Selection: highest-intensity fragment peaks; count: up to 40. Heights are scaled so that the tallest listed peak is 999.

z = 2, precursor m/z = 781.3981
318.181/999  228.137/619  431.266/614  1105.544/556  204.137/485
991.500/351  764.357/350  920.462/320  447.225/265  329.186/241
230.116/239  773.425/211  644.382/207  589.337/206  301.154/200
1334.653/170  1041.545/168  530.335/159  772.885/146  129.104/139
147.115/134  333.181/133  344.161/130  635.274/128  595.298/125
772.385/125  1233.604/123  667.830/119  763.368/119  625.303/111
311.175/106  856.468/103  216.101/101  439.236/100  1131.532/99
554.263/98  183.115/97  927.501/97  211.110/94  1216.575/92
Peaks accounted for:
y1-H2O 129.104
y1 147.115
y2 204.137
b2-NH3 211.110
int NT 216.101
b2 228.137
int TQ 230.116
y3-NH3 301.154
b3-H2O 311.175
y3 318.181
b3 329.186
int NTQ 344.161
y4 431.266
b4-H2O 439.236
y5 530.335
b5-NH3 554.263
b6-NH3 625.303
y6 644.382
y12²⁺ 667.830
precursor-H2O²⁺ 772.385
precursor-NH3²⁺ 772.885
y7 773.425
y8-CH4SO 856.468
y8 920.462
y9-CH4SO 927.501
y9 991.500
y10-CH4SO 1041.545
y10 1105.544
b10 1131.532
y11-NH3 1216.575
y11 1233.604
y12 1334.653
Call: INTQNAM[Oxidation]ENVINGK, probability 99%
PTMs: oxidation on M7 | Molecular formula: C63H108N20O24S | Precursor error: +16.0 ppm | Intensity explained: 84% | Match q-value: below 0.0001 | Precursor neutral mass: 1560.782 Da | Order not fixed by the main ion series: I1-N2

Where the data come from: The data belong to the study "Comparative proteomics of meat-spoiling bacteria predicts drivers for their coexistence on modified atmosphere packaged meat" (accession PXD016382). Recorded for this sample: material: bacterial cells; medium: meat simulation medium; time: exponential growth phase. Enzyme used for proteolysis: trypsin. Acquisition: HCD on Q Exactive HF-X.